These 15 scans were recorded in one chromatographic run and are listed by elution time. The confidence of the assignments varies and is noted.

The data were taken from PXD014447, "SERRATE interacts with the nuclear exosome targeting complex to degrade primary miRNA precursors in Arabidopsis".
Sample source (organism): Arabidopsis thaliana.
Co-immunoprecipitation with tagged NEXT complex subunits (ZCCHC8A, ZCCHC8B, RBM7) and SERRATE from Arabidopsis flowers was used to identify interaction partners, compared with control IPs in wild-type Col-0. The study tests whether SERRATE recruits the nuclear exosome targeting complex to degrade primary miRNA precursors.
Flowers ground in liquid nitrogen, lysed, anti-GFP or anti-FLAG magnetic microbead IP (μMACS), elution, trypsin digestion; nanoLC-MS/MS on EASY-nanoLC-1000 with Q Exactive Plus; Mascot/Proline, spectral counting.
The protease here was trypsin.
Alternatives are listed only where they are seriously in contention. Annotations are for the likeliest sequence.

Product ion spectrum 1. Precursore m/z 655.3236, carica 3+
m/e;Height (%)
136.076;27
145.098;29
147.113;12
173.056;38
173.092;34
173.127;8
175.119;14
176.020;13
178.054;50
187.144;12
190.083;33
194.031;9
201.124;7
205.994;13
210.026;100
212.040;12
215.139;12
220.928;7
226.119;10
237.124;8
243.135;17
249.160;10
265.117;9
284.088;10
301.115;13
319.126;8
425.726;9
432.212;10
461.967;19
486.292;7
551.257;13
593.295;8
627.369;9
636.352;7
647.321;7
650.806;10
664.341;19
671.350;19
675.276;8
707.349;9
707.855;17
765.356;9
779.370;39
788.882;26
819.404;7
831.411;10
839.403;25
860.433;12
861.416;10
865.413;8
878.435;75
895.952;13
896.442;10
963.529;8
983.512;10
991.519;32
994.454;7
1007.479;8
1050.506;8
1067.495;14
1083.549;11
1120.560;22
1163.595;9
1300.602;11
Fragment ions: Y immonium = 136.076; a2 = 145.098; y1 = 147.113; b2 = 173.092; y10++ = 593.295; y11++ = 650.806; y12++ = 707.349; y12++ iso1 = 707.855; y13++ = 788.882; y14++ = 839.403; y15++ = 895.952; y8 = 983.512; y11 = 1300.602
Call: TALTYIDSDGNWHRVSK at M+1
Assignment confidence: 90%
Other candidates: none

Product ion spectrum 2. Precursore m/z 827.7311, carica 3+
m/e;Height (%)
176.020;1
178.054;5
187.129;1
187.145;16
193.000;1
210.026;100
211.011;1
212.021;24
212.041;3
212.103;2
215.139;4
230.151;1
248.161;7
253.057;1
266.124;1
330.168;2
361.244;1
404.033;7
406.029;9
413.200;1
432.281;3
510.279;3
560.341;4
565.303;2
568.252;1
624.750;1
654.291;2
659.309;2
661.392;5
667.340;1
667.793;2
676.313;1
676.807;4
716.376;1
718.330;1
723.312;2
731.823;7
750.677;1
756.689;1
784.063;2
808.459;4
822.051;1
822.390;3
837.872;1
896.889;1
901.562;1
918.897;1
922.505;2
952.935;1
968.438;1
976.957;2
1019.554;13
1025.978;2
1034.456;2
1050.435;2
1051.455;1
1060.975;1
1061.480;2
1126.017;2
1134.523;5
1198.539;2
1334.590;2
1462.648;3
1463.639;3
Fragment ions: a2 = 187.145; b2 = 215.139; y2-H2O = 230.151; y2 = 248.161; b3 = 330.168; y3 = 361.244; b4-H2O = 413.200; y4 = 432.281; y10++ = 510.279; y6 = 560.341; y11-H2O++ = 565.303; y7 = 661.392; b6 = 667.340; b11++ = 667.793; y13++ = 716.376; b12-NH3++ = 723.312; b12++ = 731.823; y8 = 808.459; precursor-NH3+++ = 822.051; y15-H2O++ = 822.390; y9 = 922.505; y10 = 1019.554; y18++ = 1025.978; b9 = 1050.435; b19++ = 1060.975; b19++ iso1 = 1061.480; b11 = 1334.590; b12 = 1462.648; b12 iso1 = 1463.639
Call: TLDTVHH(+15.99)DDFHQPNFTGAAITK
Assignment confidence: 40%
Other candidates: TLDTVHHDDFH(+15.99)QPNFTGAAITK 30%; TLDTVH(+15.99)HDDFHQPNFTGAAITK 5%
Same sequence; the site is what is uncertain.

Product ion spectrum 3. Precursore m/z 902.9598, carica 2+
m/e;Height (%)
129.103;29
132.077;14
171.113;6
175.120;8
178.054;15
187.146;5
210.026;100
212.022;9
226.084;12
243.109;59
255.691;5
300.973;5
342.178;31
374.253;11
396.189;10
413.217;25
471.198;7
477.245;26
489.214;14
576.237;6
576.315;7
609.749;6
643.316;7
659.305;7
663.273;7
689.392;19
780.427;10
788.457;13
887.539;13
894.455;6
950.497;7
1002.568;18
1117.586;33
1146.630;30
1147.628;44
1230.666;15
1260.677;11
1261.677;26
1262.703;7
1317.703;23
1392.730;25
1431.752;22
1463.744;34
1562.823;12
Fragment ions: y1 = 175.120; y5 = 477.245; y6 = 576.315; y7 = 689.392; y8 = 788.457; y9 = 887.539; y10 = 1002.568
Call: M(+15.99)DKSSVHDVVLVGGSTR at M+2
Assignment confidence: 75%
Other candidates: MDKSSVH(+15.99)DVVLVGGSTR at M+2 10%
Same sequence; the site is what is uncertain.
Probable second peptide in the scan: NQVAMNPVNTVFDAKR, 2+, precursor 902.46. Ions: b2 = 243.109; b3 = 342.178; y3 = 374.253; b4 = 413.217; y10 = 1146.630; y11 = 1260.677

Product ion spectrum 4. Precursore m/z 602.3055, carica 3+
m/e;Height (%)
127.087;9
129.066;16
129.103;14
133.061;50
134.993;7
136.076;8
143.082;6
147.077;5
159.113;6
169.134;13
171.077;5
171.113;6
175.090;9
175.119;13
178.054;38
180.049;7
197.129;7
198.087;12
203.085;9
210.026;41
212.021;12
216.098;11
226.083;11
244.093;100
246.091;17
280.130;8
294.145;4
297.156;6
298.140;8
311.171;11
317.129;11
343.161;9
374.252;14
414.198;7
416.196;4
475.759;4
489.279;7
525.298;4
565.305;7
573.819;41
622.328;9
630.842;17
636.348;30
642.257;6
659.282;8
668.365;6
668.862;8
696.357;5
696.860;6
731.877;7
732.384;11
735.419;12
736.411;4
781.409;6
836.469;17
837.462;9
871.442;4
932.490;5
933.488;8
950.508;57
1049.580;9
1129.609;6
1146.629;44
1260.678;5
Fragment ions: PV-CO internal = 169.134; VA internal = 171.113; AM-CO internal = 175.090; y1 = 175.119; PV internal = 197.129; AM internal = 203.085; a2 = 216.098; b2-H2O = 226.083; b2 = 244.093; MN internal = 246.091; NPV internal = 311.171; AMN internal = 317.129; b3 = 343.161; y3 = 374.252; b4 = 414.198; VAMN internal = 416.196; y8++ = 475.759; y4 = 489.279; y9++ = 525.298; y10-NH3++ = 565.305; y10++ = 573.819; y11-NH3++ = 622.328; y11++ = 630.842; y5 = 636.348; b6-NH3 = 642.257; b6 = 659.282; y12++ = 696.357; y12++ iso1 = 696.860; y13++ = 731.877; y13++ iso1 = 732.384; y6 = 735.419; y14++ = 781.409; y7 = 836.469; y8-H2O = 932.490; y8-NH3 = 933.488; y8 = 950.508; y9 = 1049.580; y10-NH3 = 1129.609; y10 = 1146.629; y11 = 1260.678
Call: N(+0.98)QVAMNPVNTVFDAKR
Assignment confidence: 80%
Other candidates: NQ(+0.98)VAMNPVNTVFDAKR 15%
Same sequence; the site is what is uncertain.

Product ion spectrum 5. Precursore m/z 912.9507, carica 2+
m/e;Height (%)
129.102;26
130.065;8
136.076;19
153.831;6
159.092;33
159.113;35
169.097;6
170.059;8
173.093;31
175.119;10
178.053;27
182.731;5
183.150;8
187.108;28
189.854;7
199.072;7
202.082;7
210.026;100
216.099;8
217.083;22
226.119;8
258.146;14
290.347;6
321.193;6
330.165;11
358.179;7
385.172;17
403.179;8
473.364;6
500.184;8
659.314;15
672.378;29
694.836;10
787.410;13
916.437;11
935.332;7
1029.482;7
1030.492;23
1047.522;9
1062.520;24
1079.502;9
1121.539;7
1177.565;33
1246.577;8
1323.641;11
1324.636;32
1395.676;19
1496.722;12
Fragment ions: y1 = 175.119; b3 = 258.146; y6 = 672.378; y7 = 787.410; y8 = 916.437; y9 = 1030.492; y10 = 1177.565; y11 = 1324.636; y12 = 1395.676; y13 = 1496.722
Call: SGIATAFFNEN(+0.98)NAQLAR
Assignment confidence: 95%
Other candidates: none

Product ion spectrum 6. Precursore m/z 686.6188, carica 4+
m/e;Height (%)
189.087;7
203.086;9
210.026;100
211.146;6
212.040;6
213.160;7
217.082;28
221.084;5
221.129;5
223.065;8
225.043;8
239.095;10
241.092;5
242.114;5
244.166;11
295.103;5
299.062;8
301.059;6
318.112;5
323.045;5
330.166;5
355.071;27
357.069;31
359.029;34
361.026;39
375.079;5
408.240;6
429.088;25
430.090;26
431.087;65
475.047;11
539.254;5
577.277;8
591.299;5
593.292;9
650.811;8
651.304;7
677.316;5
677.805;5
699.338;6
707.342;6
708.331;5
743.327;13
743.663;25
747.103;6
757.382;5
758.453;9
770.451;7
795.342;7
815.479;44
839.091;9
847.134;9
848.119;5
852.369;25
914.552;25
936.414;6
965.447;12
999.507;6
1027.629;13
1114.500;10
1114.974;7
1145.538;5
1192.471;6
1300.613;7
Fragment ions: b2 = 203.086; y2 = 244.166; b3 = 318.112; y8++ = 408.240; b14-NH3++ = 743.327; y7 = 758.453; y22+++ = 770.451; y8 = 815.479; y24+++ = 847.134; y9 = 914.552; y10 = 1027.629; b11 = 1145.538
Call: AMDDAGLQKSQIDEIVLVGGSTRIPK at M+2
Assignment confidence: 90%
Other candidates: none

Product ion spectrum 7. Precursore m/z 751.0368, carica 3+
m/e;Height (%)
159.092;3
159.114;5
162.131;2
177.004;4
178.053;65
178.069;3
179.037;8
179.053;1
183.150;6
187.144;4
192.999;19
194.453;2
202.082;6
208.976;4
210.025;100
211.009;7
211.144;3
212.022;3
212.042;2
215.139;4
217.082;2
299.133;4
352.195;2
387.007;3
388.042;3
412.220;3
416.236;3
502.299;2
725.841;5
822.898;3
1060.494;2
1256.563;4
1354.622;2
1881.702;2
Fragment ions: b2 = 202.082; b3 = 299.133; b4 = 412.220; y14++ = 725.841; y16++ = 822.898; y12 = 1256.563
Call: SNPLPPPPPPPADGSGMEFAFK at M+1
Assignment confidence: 90%
Other candidates: none

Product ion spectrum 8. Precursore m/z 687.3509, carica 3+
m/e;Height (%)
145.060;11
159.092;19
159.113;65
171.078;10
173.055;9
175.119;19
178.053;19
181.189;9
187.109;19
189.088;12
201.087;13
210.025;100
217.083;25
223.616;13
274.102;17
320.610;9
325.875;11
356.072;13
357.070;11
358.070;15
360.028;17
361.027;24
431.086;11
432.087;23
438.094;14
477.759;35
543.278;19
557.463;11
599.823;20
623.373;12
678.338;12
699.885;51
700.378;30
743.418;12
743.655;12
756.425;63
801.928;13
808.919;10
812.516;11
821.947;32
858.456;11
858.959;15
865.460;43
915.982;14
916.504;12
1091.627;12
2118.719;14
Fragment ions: a2 = 145.060; b2 = 173.055; y1 = 175.119; N(+0.98)GT internal = 274.102; y8++ = 477.759; y9++ = 543.278; y10++ = 599.823; y12++ = 699.885; y13++ = 756.425; y14++ = 821.947; y15++ = 865.460; y16++ = 915.982
Call: GN(+0.98)GTSMISLIMPPRDQVSR
Assignment confidence: 85%
Other candidates: none

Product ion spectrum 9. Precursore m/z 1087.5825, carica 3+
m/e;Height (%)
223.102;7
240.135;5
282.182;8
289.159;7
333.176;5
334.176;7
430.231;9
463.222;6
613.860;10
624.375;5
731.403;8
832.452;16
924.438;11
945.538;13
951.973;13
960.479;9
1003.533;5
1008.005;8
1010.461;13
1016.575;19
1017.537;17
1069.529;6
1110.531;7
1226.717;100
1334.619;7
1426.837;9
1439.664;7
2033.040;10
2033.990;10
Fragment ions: PIA internal = 282.182; b3 = 334.176; b4 = 463.222; y12++ = 613.860; y7 = 731.403; y8 = 832.452; b8 = 924.438; y9 = 945.538; b17-NH3++ = 951.973; b17++ = 960.479; y19-NH3++ = 1003.533; b18-H2O++ = 1008.005; y10 = 1016.575; y12 = 1226.717; y14 = 1426.837; b18 = 2033.040
Call: GIYEKGFEKPSPIQEESIPIALTGSDILAR at M+2
Assignment confidence: 90%
Other candidates: none

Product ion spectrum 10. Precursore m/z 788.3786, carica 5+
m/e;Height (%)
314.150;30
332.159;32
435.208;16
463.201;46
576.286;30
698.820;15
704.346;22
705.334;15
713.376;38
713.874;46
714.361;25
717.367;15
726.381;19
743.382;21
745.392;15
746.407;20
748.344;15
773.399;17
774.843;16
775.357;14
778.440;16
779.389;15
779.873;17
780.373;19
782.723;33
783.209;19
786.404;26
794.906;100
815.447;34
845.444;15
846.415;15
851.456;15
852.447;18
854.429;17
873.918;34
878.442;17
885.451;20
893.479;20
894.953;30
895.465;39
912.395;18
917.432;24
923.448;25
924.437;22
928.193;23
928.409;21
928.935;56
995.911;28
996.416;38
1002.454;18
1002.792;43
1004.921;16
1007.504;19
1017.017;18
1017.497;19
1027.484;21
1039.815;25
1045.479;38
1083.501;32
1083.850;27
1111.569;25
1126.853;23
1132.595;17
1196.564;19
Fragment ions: PSF-H2O internal = 314.150; PSF internal = 332.159; PSFM internal = 463.201; PSFML internal = 576.286; PSFMLQ internal = 704.346; y12++ = 713.376; y12++ iso1 = 713.874; y6 = 778.440; y13-NH3++ = 786.404; y13++ = 794.906; y14++ = 851.456; y7 = 893.479; y15++ = 894.953; y28+++ = 1002.792; y18-H2O++ = 1007.504; y29+++ = 1045.479; y9 = 1111.569; y31+++ = 1126.853; y22++ = 1196.564
Call: IIPSFMLQGGDFTHGN(+0.98)GMGGESIYGEKFADENFKLK at M+2
Assignment confidence: 85%
Other candidates: none

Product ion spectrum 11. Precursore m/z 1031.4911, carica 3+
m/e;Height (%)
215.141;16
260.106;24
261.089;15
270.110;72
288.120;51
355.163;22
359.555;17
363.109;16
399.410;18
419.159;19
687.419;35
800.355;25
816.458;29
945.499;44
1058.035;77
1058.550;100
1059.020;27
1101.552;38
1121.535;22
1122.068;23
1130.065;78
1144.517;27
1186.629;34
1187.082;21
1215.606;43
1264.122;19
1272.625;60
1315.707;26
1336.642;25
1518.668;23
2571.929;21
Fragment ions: MQ internal = 260.106; EM internal = 261.089; b3-H2O = 270.110; b3 = 288.120; b4 = 419.159; y6 = 687.419; y7 = 816.458; y8 = 945.499; y18++ = 1058.035; y19++ = 1101.552; y20-NH3++ = 1121.535; y20++ = 1130.065; y23-NH3++ = 1264.122; y23++ = 1272.625; y11 = 1315.707; y24++ = 1336.642
Call: ASEMQN(+0.98)GLGSPESEDEIEKLEEQALSLR at M+2
Assignment confidence: 90%
Other candidates: none

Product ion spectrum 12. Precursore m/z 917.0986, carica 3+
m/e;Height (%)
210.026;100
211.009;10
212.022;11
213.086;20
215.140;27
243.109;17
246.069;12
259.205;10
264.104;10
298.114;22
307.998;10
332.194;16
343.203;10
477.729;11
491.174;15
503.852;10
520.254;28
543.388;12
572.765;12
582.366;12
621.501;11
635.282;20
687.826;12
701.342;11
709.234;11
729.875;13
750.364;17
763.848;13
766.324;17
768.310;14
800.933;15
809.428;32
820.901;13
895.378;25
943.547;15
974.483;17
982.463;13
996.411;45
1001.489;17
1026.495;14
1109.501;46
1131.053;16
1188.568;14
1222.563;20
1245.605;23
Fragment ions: LT internal = 215.140; NQ internal = 243.109; b5-H2O = 298.114; y3 = 332.194; y5 = 520.254; y6 = 635.282; b18++ = 763.848; y7 = 766.324; y8 = 895.378; y17++ = 974.483; y9 = 996.411; y18-NH3++ = 1001.489; y10 = 1109.501; y22++ = 1131.053; y23++ = 1188.568; y11 = 1222.563; y25++ = 1245.605
Call: GGGSGGDGGGAADRVLNQLLTEMDGMNAK at M+1
Assignment confidence: 90%
Other candidates: none

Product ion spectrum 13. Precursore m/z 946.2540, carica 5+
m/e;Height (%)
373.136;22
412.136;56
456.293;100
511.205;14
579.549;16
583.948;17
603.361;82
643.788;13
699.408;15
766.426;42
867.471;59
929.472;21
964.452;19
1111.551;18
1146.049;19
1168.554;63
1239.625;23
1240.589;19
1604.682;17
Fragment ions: EDQ internal = 373.136; y4 = 456.293; y5 = 603.361; b6 = 699.408; y6 = 766.426; y7 = 867.471; y9 = 1111.551; y10 = 1168.554; y22-NH3++ = 1240.589
Call: QKLESLLQQWSEWEAEQNSLSEDQEQVLEAGDETYFPALR at M+3
Assignment confidence: 50%
Other candidates: none

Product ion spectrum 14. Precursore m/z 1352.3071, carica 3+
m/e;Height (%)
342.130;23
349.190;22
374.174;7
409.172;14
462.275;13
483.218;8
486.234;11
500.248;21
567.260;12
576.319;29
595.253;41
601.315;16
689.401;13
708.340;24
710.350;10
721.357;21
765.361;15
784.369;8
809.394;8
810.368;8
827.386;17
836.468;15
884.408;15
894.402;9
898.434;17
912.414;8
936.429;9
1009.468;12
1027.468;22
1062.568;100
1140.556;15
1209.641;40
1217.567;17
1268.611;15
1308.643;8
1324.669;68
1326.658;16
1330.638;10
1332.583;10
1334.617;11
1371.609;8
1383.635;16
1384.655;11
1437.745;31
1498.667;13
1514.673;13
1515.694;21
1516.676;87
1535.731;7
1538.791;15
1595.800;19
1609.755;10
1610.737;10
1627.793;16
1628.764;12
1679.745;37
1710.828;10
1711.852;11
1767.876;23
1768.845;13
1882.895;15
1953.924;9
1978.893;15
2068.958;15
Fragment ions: y3 = 349.190; FPE internal = 374.174; y4 = 462.275; b5-NH3 = 483.218; b5 = 500.248; y5 = 576.319; y6 = 689.401; b8-NH3 = 810.368; b8 = 827.386; y7 = 836.468; b9 = 898.434; b10-H2O = 1009.468; b10 = 1027.468; y9 = 1062.568; b11 = 1140.556; y10 = 1209.641; b12 = 1268.611; y11 = 1324.669; b13 = 1383.635; y12 = 1437.745; y13 = 1538.791; y14 = 1595.800; y15 = 1710.828; y16 = 1767.876; y17 = 1882.895; y18 = 1953.924; y19 = 2068.958
Call: SLGQNPTEAELQDM(+15.99)INEVDADGN(+0.98)GTIDFPEFLNLMAK at M+1
Assignment confidence: 90%
Other candidates: none

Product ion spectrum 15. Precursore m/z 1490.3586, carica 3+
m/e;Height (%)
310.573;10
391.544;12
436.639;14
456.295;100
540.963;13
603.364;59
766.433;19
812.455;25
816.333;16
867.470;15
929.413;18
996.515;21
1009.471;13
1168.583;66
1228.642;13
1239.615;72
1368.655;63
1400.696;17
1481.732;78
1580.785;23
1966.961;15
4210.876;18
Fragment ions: y4 = 456.295; y5 = 603.364; y6 = 766.433; b7 = 812.455; y7 = 867.470; y8 = 996.515; y10 = 1168.583; y11 = 1239.615; y12 = 1368.655; b11 = 1400.696; y13 = 1481.732; y14 = 1580.785
Call: LESLLQQWSEWEAEQN(+0.98)SLSEDQEQVLEAGDETYFPALR
Assignment confidence: 35%
Other candidates: LESLLQQWSEWEAEQNSLSEDQ(+0.98)EQVLEAGDETYFPALR 15%; LESLLQQWSEWEAEQNSLSEDQEQVLEAGDETYFPALR at M+1 15%; LESLLQQWSEWEAEQNSLSEDQEQ(+0.98)VLEAGDETYFPALR 10%
The 1 Da shift has two readings: isotope or deamidation.